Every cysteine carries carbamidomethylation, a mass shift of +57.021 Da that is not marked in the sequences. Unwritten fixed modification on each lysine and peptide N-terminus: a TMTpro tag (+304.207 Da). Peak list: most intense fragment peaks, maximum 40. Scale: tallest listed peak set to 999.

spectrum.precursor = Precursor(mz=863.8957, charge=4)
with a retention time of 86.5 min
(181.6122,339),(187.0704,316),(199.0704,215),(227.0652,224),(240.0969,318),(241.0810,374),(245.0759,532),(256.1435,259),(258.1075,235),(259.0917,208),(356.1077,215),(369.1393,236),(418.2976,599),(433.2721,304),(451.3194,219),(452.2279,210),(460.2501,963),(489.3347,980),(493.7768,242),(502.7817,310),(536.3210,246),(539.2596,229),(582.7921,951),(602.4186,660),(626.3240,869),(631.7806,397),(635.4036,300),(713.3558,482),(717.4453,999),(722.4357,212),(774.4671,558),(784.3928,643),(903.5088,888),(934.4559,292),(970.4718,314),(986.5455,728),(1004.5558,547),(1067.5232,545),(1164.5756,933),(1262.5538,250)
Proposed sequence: LALDGETLGEEEQEDEQPPWASPS[Phospho]PTSR
Match confidence: 0.95
Alternatives: none in contention
Modified residues: phosphorylation on S24
Chemical formula: C138[13C]7H224N35[15N]2O58P
Calculated monoisotopic mass: 3451.5629 Da
Precursor mass error: -2.7 ppm
Share of listed intensity explained: 82%
Backbone bonds with an ion: 9 of 27
From protein: Protein scribble homolog (SCRIB, Q14160)
Residues: 1416-1443
Observed mass: 3451.554 Da
Order not shown by the fragments: L8-Q17, P18-S24, P25-R28
Assigned peaks: 187.07 internal-GE; 227.07 internal-ED-H2O; 240.10 internal-EQ-H2O; 241.08 internal-EE-H2O; 245.08 internal-ED; 258.11 internal-EQ; 259.09 internal-EE; 418.30 b1; 452.23 internal-PPWA; 460.25 y4; 489.33 b2; 539.26 internal-PPWAS; 582.79 y11-H3PO4++; 602.42 b3; 626.32 y6-H3PO4; 631.78 y11++; 713.36 y7-H3PO4; 717.45 b4; 774.47 b5; 784.39 y8-H3PO4; 903.51 b6; 970.47 y9-H3PO4; 986.55 b7-H2O; 1004.56 b7; 1067.52 y10-H3PO4; 1164.58 y11-H3PO4; 1262.55 y11

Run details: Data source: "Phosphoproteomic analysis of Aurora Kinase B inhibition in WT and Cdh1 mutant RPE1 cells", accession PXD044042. Sample from Homo sapiens. Urea lysis, reduction/alkylation, LysC/trypsin digestion, TMT16 labelling, pooling, Fe-NTA phosphopeptide enrichment, StageTip desalting; hrMS2 on Orbitrap Eclipse (flow-through fractionated by basic reverse phase for RTS-SPS-MS3). Experimental condition: strain: RPE1; material: cells; tmt mix: wild type and Cdh1 mutant, barasertib and untreated. Digest: trypsin. Instrument: Orbitrap Eclipse; fragmentation: HCD.